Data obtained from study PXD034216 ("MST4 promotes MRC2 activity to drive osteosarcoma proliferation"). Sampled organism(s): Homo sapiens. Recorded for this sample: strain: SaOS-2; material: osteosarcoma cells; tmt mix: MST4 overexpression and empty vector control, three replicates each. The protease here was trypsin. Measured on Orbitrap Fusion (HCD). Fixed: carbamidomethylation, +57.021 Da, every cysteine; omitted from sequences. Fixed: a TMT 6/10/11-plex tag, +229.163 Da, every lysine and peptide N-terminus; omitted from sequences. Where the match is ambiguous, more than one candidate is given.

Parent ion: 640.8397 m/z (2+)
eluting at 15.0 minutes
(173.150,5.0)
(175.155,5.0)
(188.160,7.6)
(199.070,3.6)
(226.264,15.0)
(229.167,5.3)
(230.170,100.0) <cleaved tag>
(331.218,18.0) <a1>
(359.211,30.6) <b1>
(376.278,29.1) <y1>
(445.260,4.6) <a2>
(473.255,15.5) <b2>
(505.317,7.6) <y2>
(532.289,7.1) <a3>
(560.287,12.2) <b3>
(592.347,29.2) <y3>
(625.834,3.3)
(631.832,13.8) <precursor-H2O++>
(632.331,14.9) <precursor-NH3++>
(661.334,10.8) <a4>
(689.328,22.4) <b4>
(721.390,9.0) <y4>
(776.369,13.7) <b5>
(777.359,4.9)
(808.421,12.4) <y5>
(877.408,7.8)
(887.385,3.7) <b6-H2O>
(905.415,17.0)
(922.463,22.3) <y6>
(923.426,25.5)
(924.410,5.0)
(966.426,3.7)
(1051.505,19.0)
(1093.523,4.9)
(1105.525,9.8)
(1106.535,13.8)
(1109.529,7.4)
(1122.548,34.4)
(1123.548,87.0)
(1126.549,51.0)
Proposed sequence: ENSESEK [0.99]
Calculated monoisotopic mass: 1279.6662 Da; Precursor error: -1.0 ppm; Explained intensity: 53%; Backbone bonds with an ion: 6 of 6; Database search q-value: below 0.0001; Protein: Peptidyl-prolyl cis-trans isomerase G (PPIG, Q13427); Protein positions: 656-662; Taxon: Homo sapiens; Measured neutral mass: 1279.665 Da